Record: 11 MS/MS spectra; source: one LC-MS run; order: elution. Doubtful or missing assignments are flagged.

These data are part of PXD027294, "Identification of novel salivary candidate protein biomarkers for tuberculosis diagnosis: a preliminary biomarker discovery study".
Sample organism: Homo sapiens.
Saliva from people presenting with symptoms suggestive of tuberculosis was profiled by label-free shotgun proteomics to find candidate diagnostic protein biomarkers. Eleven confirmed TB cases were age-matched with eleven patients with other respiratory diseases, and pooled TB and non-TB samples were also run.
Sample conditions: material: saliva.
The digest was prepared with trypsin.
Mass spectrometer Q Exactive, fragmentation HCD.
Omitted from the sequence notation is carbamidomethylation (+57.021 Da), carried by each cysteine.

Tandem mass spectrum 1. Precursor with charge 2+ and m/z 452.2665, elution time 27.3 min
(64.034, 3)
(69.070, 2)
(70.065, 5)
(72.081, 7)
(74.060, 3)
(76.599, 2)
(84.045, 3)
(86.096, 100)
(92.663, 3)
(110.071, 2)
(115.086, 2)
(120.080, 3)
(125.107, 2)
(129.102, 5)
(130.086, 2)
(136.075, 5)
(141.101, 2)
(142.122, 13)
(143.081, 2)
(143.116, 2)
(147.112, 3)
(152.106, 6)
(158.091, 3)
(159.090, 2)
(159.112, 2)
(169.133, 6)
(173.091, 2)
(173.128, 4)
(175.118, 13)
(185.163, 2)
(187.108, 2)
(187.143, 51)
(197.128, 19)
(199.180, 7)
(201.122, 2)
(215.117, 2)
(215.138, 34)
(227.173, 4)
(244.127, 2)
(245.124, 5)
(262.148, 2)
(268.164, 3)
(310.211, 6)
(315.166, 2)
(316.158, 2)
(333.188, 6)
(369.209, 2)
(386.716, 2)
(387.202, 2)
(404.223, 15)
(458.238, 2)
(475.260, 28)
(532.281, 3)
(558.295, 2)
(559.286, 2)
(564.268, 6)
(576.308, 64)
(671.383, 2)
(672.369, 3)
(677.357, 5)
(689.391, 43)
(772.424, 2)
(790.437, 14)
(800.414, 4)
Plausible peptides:
* ITLTEK(carb)R (0.70)
Ion assignments:
* 175.118 = y1
* 475.260 = y3
* 576.308 = y4
* 689.391 = y5
* 790.437 = y6
* 215.138 = b2
* 158.091 = y1-NH3
* 458.238 = y3-NH3
* 558.295 = y4-H2O
* 559.286 = y4-NH3
* 671.383 = y5-H2O
* 672.369 = y5-NH3
* 772.424 = y6-H2O
* 386.716 = y6-H2O²⁺
* 197.128 = b2-H2O
* 310.211 = b3-H2O
* 187.143 = a2
* 74.060 = imm(T)
* 84.045 = imm(E-H2O)
* 86.096 = imm(L/I)

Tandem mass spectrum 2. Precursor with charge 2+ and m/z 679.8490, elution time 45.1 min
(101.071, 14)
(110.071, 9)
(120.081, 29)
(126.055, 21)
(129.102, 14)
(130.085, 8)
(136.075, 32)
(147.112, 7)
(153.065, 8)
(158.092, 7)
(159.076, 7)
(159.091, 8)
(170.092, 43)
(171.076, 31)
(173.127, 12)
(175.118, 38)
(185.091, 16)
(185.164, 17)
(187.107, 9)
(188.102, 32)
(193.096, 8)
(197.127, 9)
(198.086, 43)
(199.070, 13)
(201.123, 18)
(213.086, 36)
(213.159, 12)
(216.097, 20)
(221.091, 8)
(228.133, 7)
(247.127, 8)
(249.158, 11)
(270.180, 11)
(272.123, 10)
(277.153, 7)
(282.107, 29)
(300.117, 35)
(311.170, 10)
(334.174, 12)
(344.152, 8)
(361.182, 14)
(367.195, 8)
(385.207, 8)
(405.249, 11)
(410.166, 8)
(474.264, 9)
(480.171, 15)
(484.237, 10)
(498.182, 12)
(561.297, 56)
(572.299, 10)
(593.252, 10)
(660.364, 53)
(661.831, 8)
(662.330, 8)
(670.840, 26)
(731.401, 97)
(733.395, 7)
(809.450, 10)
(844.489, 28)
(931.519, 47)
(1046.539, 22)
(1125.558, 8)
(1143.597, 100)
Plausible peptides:
* QSPDSLAVSLGER (0.99)
Error: -0.2 ppm | Bonds covered: 10 of 12 | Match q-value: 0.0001
Ion assignments:
* 175.118 = y1
* 361.182 = y3
* 474.264 = y4
* 561.297 = y5
* 660.364 = y6
* 731.401 = y7
* 844.489 = y8
* 931.519 = y9
* 1046.539 = y10
* 1143.597 = y11
* 572.299 = y11²⁺
* 216.097 = b2
* 158.092 = y1-NH3
* 344.152 = y3-NH3
* 198.086 = b2-H2O
* 199.070 = b2-NH3
* 410.166 = b4-H2O
* 498.182 = b5-NH3
* 101.071 = a1
* 188.102 = a2
* 670.840 = parent-H2O²⁺
* 173.127 = internal SL-CO
* 185.091 = internal SP
* 187.107 = internal VS
* 201.123 = internal SL
* 213.086 = internal PD
* 282.107 = internal SPD-H2O
* 300.117 = internal SPD
* 484.237 = internal PDSLA

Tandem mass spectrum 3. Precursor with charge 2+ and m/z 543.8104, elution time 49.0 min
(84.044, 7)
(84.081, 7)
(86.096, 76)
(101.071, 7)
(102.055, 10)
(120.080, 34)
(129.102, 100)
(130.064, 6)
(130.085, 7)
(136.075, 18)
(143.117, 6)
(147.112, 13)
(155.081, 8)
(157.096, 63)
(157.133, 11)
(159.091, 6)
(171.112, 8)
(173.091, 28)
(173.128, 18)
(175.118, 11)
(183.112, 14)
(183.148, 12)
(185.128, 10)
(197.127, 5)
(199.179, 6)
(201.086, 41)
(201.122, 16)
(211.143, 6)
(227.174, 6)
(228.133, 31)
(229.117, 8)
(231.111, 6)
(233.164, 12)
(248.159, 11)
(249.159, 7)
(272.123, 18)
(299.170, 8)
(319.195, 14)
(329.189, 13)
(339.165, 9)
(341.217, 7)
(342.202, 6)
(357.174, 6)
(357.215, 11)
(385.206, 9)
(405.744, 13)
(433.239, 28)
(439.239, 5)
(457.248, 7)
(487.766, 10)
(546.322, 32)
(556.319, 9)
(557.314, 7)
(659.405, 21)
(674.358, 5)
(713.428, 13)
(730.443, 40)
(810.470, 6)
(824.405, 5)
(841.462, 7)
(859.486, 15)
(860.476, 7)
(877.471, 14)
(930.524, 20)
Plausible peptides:
* LNQ(deam)AKGWLR (0.80)
* LNQAKGWLR selected as M+1 (0.05)
The extra dalton could be deamidation or an isotope peak.
Ion assignments (first sequence):
* 175.118 = y1
* 659.405 = y5
* 730.443 = y6
* 859.486 = y7
* 228.133 = b2
* 357.174 = b3
* 556.319 = b5
* 457.248 = y3-NH3
* 713.428 = y6-NH3
* 357.215 = y6-NH3²⁺
* 339.165 = b3-H2O
* 329.189 = a3
* 84.081 = imm(K-NH3)
* 86.096 = imm(L/I)
* 159.091 = imm(W)

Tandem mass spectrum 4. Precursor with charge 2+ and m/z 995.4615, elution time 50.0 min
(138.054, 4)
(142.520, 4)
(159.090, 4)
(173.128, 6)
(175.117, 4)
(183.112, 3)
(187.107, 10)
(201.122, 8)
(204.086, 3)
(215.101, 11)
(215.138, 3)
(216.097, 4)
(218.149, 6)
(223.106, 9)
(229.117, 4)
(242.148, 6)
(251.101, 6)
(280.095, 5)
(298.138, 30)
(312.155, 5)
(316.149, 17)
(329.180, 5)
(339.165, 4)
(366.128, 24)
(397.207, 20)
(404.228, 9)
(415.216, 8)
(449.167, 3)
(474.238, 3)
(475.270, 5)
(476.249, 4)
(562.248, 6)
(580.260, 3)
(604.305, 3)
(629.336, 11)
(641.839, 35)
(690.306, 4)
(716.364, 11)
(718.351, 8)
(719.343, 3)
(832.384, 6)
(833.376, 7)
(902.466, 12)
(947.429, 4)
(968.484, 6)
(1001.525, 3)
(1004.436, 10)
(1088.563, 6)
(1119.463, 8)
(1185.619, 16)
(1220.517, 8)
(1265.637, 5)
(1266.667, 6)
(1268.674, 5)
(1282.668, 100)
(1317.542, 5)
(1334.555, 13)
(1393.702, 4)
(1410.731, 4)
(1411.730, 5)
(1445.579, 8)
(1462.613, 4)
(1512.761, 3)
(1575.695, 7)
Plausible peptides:
* DVTVLQNTDGNN(deam)NEAWAK (0.60)
* DVTVLQNTDGN(deam)NNEAWAK (0.25)
* DVTVLQNTDGNNN(deam)EAWAK (0.10)
Same sequence; the site is what is uncertain.
Ion assignments (first sequence):
* 218.149 = y2
* 404.228 = y3
* 475.270 = y4
* 604.305 = y5
* 718.351 = y6
* 833.376 = y7
* 1004.436 = y9
* 1119.463 = y10
* 1220.517 = y11
* 1334.555 = y12
* 1462.613 = y13
* 1575.695 = y14
* 215.101 = b2
* 316.149 = b3
* 415.216 = b4
* 201.122 = y2-NH3
* 1317.542 = y12-NH3
* 1445.579 = y13-NH3
* 298.138 = b3-H2O
* 397.207 = b4-H2O
* 187.107 = a2
* 159.090 = imm(W)

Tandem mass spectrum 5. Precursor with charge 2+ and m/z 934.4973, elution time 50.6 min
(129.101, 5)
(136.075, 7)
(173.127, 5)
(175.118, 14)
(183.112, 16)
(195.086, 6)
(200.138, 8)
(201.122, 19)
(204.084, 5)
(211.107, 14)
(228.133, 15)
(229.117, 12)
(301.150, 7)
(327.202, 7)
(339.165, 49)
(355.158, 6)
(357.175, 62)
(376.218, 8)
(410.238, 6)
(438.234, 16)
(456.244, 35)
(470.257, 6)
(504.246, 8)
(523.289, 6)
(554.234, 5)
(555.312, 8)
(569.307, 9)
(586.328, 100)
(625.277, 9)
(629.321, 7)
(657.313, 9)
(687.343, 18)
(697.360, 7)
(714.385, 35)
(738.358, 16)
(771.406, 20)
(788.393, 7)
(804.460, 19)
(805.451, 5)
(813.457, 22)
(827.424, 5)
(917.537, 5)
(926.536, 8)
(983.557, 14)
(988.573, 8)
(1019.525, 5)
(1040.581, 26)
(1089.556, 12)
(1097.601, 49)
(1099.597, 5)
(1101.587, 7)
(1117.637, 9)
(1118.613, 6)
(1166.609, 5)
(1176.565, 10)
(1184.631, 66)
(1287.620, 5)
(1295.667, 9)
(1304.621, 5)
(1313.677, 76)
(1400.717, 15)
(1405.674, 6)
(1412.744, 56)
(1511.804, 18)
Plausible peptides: not identified

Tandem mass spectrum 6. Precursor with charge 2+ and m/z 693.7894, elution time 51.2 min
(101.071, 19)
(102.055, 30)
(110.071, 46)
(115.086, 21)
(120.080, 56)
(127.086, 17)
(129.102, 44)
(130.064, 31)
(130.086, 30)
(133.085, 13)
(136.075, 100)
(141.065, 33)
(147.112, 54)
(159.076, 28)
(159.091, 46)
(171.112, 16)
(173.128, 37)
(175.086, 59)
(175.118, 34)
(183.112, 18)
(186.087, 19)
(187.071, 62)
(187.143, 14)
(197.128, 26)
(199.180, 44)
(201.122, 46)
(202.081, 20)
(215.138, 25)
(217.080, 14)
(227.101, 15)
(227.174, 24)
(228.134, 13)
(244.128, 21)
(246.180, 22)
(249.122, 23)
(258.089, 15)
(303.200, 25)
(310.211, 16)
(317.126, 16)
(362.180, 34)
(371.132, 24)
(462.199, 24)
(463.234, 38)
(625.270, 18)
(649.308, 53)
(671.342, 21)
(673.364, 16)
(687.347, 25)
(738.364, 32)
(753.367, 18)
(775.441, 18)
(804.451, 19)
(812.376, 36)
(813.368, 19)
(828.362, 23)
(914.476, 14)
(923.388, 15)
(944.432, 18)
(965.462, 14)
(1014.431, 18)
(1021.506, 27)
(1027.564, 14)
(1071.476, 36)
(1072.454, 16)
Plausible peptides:
* ADEGW(ox)YWCGVK (0.75)
Ion assignments:
* 147.112 = y1
* 246.180 = y2
* 303.200 = y3
* 463.234 = y4
* 649.308 = y5
* 812.376 = y6
* 1014.431 = y7
* 1071.476 = y8
* 187.071 = b2
* 129.102 = y1-H2O
* 130.086 = y1-NH3
* 159.076 = a2
* 317.126 = internal CGV
* 102.055 = imm(E)
* 136.075 = imm(Y)
* 159.091 = imm(W)

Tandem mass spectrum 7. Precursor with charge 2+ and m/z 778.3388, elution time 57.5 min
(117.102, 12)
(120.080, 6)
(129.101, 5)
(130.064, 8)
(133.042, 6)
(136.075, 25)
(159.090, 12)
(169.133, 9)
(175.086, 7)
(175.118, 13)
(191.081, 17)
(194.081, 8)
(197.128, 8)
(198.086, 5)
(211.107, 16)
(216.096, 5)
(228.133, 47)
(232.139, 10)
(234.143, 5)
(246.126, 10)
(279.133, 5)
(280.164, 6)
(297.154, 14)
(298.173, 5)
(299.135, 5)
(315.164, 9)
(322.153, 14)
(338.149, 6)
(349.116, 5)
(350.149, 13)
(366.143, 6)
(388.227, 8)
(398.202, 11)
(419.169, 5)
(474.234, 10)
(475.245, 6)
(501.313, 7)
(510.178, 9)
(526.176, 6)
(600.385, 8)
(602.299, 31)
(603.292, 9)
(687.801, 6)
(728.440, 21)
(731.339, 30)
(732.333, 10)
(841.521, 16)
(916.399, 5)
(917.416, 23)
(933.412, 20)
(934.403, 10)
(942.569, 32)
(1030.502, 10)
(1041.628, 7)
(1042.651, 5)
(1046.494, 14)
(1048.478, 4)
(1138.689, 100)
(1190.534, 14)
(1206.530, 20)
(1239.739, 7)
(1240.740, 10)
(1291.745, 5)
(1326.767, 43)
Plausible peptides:
* YWCLW(ox)EGAQNGR (0.65)
* YW(ox)CLWEGAQNGR (0.05)
Same sequence; the site is what is uncertain.
Ion assignments (first sequence):
* 175.118 = y1
* 232.139 = y2
* 602.299 = y6
* 731.339 = y7
* 933.412 = y8
* 1046.494 = y9
* 1206.530 = y10
* 350.149 = b2
* 510.178 = b3
* 687.801 = y11-H2O²⁺
* 322.153 = a2
* 133.042 = imm(C(cam))
* 136.075 = imm(Y)
* 159.090 = imm(W)

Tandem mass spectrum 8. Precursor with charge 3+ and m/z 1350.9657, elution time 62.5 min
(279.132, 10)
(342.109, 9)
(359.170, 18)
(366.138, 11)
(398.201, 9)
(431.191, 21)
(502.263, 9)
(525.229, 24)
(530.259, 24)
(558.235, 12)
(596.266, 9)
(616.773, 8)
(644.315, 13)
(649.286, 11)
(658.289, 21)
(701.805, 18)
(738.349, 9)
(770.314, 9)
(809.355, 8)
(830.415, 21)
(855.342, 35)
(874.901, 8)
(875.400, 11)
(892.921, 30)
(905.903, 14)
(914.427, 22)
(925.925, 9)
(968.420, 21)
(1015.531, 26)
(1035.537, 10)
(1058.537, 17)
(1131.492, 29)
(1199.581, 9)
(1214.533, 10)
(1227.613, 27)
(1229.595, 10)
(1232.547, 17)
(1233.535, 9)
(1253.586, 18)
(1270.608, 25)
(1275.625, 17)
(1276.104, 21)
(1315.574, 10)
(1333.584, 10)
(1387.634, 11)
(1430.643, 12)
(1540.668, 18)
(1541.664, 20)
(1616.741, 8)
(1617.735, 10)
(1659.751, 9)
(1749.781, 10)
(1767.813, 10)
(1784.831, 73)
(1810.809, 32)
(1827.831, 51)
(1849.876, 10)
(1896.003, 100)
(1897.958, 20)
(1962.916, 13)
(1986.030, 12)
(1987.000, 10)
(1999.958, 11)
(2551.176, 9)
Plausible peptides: unknown

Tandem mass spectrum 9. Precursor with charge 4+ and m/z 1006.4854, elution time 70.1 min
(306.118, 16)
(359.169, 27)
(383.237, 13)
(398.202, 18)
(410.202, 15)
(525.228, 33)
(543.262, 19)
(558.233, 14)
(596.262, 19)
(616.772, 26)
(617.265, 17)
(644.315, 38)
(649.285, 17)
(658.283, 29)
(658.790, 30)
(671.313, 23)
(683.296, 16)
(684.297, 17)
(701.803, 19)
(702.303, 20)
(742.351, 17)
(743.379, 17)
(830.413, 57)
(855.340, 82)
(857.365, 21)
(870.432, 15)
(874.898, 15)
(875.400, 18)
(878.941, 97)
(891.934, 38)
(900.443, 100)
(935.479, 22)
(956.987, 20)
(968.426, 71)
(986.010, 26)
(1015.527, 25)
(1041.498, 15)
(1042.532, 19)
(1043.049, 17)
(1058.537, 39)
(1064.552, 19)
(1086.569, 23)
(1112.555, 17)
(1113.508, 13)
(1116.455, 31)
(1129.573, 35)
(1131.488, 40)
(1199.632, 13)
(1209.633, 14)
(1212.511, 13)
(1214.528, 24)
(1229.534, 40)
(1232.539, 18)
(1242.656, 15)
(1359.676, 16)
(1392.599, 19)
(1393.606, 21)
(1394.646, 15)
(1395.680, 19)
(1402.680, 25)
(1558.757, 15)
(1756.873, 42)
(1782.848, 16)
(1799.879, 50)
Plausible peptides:
* NFPPSQDASGDLYTTSSQLTLPATQCLAGK(carb)SVTCHVK (0.40)
Ion assignments:
* 383.237 = y3
* 644.315 = y5
* 743.379 = y6
* 830.413 = y7
* 1058.537 = y9
* 1129.573 = y10
* 1242.656 = y11
* 1402.680 = y12
* 1799.879 = y16
* 900.443 = y16²⁺
* 956.987 = y17²⁺
* 359.169 = b3
* 671.313 = b6
* 857.365 = b8
* 1116.455 = b11
* 1229.534 = b12
* 1392.599 = b13
* 1041.498 = y9-NH3
* 1112.555 = y10-NH3
* 1782.848 = y16-NH3
* 891.934 = y16-NH3²⁺
* 1212.511 = b12-NH3
* 398.202 = internal PATQ
* 410.202 = internal PPSQ
* 525.228 = internal PPSQD
* 558.233 = internal PATQC
* 596.262 = internal PPSQDA
* 1393.606 = b13 isotope

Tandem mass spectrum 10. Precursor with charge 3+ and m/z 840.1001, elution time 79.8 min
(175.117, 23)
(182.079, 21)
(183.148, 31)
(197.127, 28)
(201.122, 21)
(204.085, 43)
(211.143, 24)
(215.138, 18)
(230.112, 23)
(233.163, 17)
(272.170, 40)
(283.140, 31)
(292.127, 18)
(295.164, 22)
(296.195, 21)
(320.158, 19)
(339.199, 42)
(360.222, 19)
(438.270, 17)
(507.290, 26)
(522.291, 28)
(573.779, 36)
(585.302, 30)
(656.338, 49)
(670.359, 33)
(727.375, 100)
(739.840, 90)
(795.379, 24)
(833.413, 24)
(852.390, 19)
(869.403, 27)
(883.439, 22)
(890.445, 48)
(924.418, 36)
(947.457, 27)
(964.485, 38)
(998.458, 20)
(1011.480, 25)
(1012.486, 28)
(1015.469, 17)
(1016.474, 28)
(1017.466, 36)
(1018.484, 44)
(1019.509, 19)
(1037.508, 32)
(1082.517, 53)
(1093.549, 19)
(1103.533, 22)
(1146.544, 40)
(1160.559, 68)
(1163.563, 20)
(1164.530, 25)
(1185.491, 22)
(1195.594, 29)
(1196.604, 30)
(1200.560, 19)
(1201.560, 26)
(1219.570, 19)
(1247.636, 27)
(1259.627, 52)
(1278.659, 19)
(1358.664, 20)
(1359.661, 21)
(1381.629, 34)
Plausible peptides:
* PLQVM(ox)AAYQQIVGGVNYYFNVK (0.99)
Error: +2.3 ppm | Bonds covered: 17 of 21 | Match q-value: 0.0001
Ion assignments:
* 360.222 = y3
* 507.290 = y4
* 670.359 = y5
* 833.413 = y6
* 947.457 = y7
* 1103.533 = y9
* 1160.559 = y10
* 211.143 = b2
* 339.199 = b3
* 438.270 = b4
* 585.302 = b5
* 656.338 = b6
* 727.375 = b7
* 890.445 = b8
* 1018.484 = b9
* 1146.544 = b10
* 1259.627 = b11
* 183.148 = a2

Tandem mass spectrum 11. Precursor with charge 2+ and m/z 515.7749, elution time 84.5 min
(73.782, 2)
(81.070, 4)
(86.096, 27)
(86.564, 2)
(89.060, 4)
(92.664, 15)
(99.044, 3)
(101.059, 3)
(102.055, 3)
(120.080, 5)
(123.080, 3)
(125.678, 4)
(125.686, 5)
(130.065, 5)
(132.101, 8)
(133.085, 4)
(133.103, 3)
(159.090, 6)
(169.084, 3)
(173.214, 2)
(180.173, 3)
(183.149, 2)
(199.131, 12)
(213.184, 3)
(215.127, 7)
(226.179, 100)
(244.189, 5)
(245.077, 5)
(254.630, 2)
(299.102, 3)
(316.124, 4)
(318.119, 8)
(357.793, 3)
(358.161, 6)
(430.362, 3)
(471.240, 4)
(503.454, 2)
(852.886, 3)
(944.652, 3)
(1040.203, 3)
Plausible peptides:
* EDLIWELL (0.45)
Ion assignments:
* 132.101 = y1
* 245.077 = b2
* 358.161 = b3
* 471.240 = b4
* 102.055 = a1
* 86.096 = imm(L/I)
* 159.090 = imm(W)